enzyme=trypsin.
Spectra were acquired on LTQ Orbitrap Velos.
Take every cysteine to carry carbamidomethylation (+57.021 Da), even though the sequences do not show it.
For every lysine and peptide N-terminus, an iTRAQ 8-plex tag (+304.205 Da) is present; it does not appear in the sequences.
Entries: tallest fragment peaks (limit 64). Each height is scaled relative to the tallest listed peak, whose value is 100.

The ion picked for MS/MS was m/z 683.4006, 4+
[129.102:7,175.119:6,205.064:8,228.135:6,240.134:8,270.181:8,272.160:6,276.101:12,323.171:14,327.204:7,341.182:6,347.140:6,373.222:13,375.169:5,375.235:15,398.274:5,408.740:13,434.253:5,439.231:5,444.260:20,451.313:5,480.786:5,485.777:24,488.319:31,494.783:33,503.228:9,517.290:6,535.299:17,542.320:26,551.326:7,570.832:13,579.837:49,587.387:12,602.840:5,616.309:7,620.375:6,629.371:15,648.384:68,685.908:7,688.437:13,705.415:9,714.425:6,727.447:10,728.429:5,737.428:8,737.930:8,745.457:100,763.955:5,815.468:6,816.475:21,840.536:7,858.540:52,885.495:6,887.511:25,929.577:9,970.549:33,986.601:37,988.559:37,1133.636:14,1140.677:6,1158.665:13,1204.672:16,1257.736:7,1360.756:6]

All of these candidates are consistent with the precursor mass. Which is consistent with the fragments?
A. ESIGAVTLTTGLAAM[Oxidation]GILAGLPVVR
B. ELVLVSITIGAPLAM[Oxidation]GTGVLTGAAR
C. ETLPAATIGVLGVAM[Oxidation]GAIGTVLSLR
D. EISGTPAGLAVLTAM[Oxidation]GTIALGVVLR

C
Counting the matched b and y ions gives 2 for A, 2 for B, 23 for C and 2 for D.

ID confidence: confident
Identified fragments:
175.119  y1
375.235  y3
488.319  y4
587.387  y5
688.437  y6
745.457  y7
858.540  y8
929.577  y9
986.601  y10
1133.636  y11
1204.672  y12
602.840  y12++
1360.756  y14
737.428  y15++
815.468  y17++
434.253  b1
535.299  b2
648.384  b3
816.475  b5
887.511  b6
988.559  b7
1158.665  b9
1257.736  b10
727.447  y7-H2O
728.429  y7-NH3
840.536  y8-H2O
1140.677  y12-CH4SO
517.290  b2-H2O
970.549  b7-H2O
205.064  int. M[Oxidation]G
228.135  int. GVA
240.134  int. PAA
270.181  int. IGV
272.160  int. TIG
276.101  int. AM[Oxidation]G
327.204  int. GVLG
341.182  int. PAAT
347.140  int. AM[Oxidation]GA
375.169  int. GVAM[Oxidation]
737.930  y15++ 13C